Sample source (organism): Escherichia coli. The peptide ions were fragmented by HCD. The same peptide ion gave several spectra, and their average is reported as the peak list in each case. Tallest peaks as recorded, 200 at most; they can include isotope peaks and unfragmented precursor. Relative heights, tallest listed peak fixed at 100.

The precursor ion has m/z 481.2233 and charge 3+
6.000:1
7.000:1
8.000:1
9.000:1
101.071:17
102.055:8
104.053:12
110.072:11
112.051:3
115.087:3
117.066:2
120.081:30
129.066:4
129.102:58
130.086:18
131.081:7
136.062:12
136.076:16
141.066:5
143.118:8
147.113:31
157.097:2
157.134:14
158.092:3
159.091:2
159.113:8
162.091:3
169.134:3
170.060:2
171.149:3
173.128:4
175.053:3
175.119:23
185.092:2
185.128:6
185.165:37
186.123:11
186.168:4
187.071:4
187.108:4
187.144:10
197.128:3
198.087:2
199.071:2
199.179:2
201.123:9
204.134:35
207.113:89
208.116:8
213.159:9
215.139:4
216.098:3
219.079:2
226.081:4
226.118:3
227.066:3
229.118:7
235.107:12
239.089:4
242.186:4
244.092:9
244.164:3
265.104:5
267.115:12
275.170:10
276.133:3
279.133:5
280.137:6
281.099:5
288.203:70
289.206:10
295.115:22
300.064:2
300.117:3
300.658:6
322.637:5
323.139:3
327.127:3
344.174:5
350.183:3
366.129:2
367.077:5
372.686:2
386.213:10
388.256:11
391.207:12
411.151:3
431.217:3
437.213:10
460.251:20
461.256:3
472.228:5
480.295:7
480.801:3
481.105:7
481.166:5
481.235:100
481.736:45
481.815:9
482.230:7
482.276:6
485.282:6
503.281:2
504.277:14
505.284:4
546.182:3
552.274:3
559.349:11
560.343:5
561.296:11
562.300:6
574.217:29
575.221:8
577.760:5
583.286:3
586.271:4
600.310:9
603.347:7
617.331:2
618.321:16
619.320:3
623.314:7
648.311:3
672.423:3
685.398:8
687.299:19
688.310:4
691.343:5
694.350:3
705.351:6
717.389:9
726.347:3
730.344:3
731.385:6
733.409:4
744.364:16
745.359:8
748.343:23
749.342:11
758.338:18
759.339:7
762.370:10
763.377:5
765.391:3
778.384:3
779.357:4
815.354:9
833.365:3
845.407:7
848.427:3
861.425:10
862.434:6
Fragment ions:
* 101.071 = imm. Q
* 120.081 = imm. F
* 158.092 = y1-NH3
* 175.119 = y1
* 198.087 = GTG-H2O internal
* 207.113 = a2
* 208.116 = a2 13C
* 216.098 = GTG internal
* 235.107 = b2
* 288.203 = y2
* 289.206 = y2 13C
* 300.658 = y6-H2O 2+
* 344.174 = y7-H2O 2+
* 372.686 = y8-H2O 2+
* 460.251 = y4
* 461.256 = y4 13C
* 561.296 = y5
* 562.300 = y5 13C
* 600.310 = y6-H2O
* 618.321 = y6
* 619.320 = y6 13C
* 705.351 = y7
* 744.364 = y8-H2O
* 745.359 = y8-H2O 13C
* 762.370 = y8
* 763.377 = y8 13C
* 845.407 = y9-H2O
Interpretation: SFQDTTGSGTGDLR
Estimated confidence: 0.99
Other candidates: none in contention
Modifications: none; Elemental formula: C58H92N18O25; Matched intensity: 28%; Bond coverage: 8 of 13; Protein: Trehalose-6-phosphate hydrolase (treC, P28904); Position in protein: 20-33; Stretches of unproven order: S1-F2, Q3-T6, G11-D12